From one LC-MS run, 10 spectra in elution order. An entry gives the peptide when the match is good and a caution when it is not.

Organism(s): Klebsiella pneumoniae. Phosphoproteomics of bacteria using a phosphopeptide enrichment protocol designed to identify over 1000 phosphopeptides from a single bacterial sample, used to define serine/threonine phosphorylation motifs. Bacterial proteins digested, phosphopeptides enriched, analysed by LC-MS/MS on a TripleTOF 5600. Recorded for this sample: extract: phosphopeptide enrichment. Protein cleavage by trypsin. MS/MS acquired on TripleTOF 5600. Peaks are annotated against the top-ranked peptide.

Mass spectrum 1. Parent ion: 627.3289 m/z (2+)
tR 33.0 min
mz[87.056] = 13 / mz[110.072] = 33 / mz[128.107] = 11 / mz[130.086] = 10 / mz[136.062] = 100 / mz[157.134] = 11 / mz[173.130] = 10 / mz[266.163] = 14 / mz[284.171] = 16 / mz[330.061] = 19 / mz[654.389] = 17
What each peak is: y2 +HK 284.17; y6 654.39; y1-NH3 130.09; y2-H2O 266.16; N immonium 87.06; H immonium 110.07
Peptide matches:
1. AGNEEVVSAIHK - 0.60

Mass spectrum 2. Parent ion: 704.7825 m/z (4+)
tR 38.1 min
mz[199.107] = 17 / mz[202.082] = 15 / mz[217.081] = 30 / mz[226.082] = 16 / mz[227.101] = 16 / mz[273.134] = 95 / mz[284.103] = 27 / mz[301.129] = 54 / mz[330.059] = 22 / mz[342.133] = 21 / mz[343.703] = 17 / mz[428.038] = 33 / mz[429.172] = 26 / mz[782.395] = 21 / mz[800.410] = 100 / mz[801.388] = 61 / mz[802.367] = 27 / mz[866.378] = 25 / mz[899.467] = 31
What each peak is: y7 800.41; y8 +V 899.47; y14 2+ 802.37; b2 +NW 301.13; y7-H2O 782.40; b2-NH3 284.10; a2 273.13; int PE-CO 199.11; int SE 217.08; int PE 227.10
Peptide matches:
1. NWSETSDS(ph)PEDSSDYHVTTSQHAR - 0.35
2. NWSETS(ph)DSPEDSSDYHVTTSQHAR - 0.10
3. NWS(ph)ETSDSPEDSSDYHVTTSQHAR - 0.05
These differ only in where the modification sits.

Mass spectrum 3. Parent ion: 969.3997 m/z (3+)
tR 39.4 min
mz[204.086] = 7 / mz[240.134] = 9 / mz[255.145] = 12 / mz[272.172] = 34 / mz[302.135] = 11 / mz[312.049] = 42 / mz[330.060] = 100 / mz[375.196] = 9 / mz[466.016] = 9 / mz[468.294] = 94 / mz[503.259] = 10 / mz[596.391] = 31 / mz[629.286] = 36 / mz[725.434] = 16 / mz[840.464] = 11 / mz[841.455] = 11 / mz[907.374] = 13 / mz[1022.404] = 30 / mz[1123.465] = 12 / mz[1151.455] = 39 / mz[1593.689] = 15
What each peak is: y2 +PR 272.17; y4 +PV 468.29; y5 +K 596.39; y6 +E 725.43; y7 +D 840.46; b5 629.29; b7 +YD 907.37; b8 +D 1022.40; b9 +E 1151.46; y2-NH3 255.15
Peptide matches:
1. VREEDYDDEYDDDDYEDEKPVPR - 0.90

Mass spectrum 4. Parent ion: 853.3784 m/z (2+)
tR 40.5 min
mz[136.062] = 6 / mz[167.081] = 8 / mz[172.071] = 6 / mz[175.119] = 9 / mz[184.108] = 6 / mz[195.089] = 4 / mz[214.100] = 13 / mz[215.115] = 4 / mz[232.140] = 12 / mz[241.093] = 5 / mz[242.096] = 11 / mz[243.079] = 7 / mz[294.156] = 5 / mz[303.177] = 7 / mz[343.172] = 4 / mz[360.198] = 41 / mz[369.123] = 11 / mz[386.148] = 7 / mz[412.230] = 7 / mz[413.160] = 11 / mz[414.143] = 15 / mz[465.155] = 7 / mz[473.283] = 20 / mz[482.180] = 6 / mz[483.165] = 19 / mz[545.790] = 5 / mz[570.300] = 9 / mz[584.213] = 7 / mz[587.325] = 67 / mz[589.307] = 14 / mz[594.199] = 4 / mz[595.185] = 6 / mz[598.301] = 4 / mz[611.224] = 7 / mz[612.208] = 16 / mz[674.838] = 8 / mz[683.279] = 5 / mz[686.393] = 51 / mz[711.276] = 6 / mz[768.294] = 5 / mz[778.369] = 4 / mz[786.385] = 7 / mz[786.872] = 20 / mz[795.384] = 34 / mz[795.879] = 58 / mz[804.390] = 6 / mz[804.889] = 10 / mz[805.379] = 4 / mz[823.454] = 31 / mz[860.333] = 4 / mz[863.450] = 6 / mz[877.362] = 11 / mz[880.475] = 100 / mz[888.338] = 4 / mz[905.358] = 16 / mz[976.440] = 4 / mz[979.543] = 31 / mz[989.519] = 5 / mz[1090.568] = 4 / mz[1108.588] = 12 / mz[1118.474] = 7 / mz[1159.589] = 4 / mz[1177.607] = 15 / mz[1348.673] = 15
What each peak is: y1 +R 175.12; y2 +G 232.14; y3 +A 303.18; y4 +G 360.20; y5 +L 473.28; y6 +N 587.33; y7 +V 686.39; y8 +H 823.45; y8 2+ 412.23; y9 +G 880.48; y10 +V 979.54; y11 +E 1108.59; y2-NH3 215.12; y4-NH3 343.17; y6-NH3 570.30; y9-NH3 863.45; y11-H2O 1090.57; y11-H2O 2+ 545.79; y12-H3PO4 1177.61; y12-H3PO4 2+ 589.31; y14-H3PO4 1348.67; y14-H3PO4 2+ 674.84; b2-H2O 242.10; b2-NH3 243.08; b4-H2O 413.16; b4-NH3 414.14; prec-H3PO4 2+ 804.39; int GN 172.07; int GH 195.09; int VGH 294.16; prec-H3PO4 2+ M+1 804.89
Peptide matches:
1. QMGNS(ph)EVGHVNLGAGR - 0.99

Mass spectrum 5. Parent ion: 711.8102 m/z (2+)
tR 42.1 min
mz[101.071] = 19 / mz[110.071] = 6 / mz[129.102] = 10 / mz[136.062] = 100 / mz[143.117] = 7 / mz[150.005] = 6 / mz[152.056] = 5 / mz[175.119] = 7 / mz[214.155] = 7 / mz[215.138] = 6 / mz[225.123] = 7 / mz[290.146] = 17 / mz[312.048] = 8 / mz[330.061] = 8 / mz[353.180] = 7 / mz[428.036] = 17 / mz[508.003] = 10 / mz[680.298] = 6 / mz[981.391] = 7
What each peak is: y1 +R 175.12; y2 +D 290.15; y6 680.30; y9 +DAD 981.39; b2-H2O 225.12; b3-H2O 353.18; a2 215.14; Q immonium 101.07
Peptide matches:
1. ELQADADAFGDDR - 0.90

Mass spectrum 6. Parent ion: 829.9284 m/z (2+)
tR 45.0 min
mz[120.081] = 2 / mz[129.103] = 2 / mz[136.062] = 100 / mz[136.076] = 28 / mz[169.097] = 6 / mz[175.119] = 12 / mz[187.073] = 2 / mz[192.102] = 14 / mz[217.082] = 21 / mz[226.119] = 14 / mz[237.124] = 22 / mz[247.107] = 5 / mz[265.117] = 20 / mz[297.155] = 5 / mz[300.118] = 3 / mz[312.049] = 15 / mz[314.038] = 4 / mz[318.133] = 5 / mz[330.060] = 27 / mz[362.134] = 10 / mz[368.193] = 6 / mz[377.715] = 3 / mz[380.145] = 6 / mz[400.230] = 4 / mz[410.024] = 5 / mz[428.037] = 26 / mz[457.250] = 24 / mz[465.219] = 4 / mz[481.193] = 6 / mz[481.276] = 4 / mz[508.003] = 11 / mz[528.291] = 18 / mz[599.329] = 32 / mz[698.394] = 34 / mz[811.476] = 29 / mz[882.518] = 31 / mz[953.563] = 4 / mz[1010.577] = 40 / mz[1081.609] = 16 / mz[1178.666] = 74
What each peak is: y1 +R 175.12; y3 +PQ 400.23; y4 +G 457.25; y5 +A 528.29; y6 +A 599.33; y7 +V 698.39; y8 +L 811.48; y9 +A 882.52; y10 +A 953.56; y11 +G 1010.58; y12 +A 1081.61; y13 +P 1178.67; b2 +YT 265.12; b3 +D 380.15; b4 +T 481.19; b2-H2O 247.11; b3-H2O 362.13; a2 237.12; int PA 169.10; int TD 217.08; int PQ 226.12; int PAGA 297.16; int PAGAA 368.19; int PAGAAL 481.28; Y immonium 136.08
Peptide matches:
1. YTDTPAGAALVAAGPQR - 0.99

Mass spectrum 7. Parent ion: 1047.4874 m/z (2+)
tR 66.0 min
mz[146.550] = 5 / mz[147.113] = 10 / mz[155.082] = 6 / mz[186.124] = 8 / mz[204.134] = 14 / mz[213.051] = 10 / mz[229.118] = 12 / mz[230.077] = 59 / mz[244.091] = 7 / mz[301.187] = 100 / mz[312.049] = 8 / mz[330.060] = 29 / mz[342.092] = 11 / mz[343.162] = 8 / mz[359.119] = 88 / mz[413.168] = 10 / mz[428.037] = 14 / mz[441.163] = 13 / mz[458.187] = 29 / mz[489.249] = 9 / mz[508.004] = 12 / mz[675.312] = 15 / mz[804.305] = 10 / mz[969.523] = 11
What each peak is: y1 +K 147.11; y2 +G 204.13; y3 +P 301.19; y5 +GM 489.25; y7 +GE 675.31; b2 +DN 230.08; b3 +E 359.12; b4 +V 458.19; y2-H2O 186.12; b2-NH3 213.05; b3-NH3 342.09; b4-NH3 441.16; int PG 155.08; int EV 229.12; int NE 244.09; int NEV 343.16
Peptide matches:
1. DNEVLGTMIGNFQGEGMPGK - 0.90

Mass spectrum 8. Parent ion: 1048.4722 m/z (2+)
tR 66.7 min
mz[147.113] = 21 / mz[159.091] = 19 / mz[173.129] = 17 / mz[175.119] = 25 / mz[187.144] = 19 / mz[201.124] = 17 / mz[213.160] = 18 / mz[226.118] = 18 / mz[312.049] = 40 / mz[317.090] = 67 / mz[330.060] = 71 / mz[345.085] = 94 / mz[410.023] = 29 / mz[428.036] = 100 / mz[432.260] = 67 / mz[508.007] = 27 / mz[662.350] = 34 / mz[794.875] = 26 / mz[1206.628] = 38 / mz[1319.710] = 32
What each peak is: y1 +K 147.11; y3 +WV 432.26; y5 +TE 662.35; y11 1206.63; y12 +I 1319.71; b2 +TY(ph) 345.09; a2 317.09; int SL-CO 173.13; int SL 201.12; int LV 213.16; W immonium 159.09
Peptide matches:
1. TY(ph)GC(cam)GSAIASSSLVTEWVK - 0.85

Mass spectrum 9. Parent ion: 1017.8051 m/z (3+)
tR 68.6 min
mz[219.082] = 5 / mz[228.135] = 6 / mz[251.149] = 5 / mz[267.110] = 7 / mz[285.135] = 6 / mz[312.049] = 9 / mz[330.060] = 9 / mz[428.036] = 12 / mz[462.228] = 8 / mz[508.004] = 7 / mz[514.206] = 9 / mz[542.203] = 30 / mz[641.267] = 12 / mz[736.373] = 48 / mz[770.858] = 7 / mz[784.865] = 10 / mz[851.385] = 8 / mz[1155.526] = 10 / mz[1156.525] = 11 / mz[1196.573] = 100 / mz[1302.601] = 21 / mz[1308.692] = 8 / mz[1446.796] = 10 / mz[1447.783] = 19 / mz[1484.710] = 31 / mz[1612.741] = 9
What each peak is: y6 736.37; y7 +D 851.39; y10 +PTF 1196.57; y14 1612.74; b2 +SM 219.08; b5 +ADH 542.20; b6 +V 641.27; b11 1155.53; b12 +F 1302.60; b14 2+ +HE 784.87; a5 514.21; int VQ 228.14; int HE 267.11; int FH 285.14; b11 M+1 1156.53
Peptide matches:
1. SMADHVQAMLAFHEMGVPTFDYGNNIR - 0.90

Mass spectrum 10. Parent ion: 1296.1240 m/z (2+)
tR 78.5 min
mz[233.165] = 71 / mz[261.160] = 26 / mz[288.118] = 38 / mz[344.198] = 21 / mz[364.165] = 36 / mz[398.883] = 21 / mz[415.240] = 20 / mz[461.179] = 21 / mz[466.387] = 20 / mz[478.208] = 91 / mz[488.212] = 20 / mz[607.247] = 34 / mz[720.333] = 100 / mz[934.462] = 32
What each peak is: y3 +C(cam)GK 364.17; y4 +N 478.21; y5 +E 607.25; y6 +L 720.33; y8 +TI 934.46; b2 +FI 261.16; y4-NH3 461.18; b3-H2O 344.20; b4-H2O 415.24; a2 233.17; int TAD 288.12
Peptide matches:
1. FITADFAQVDYTDAVTILENC(cam)GK - 0.90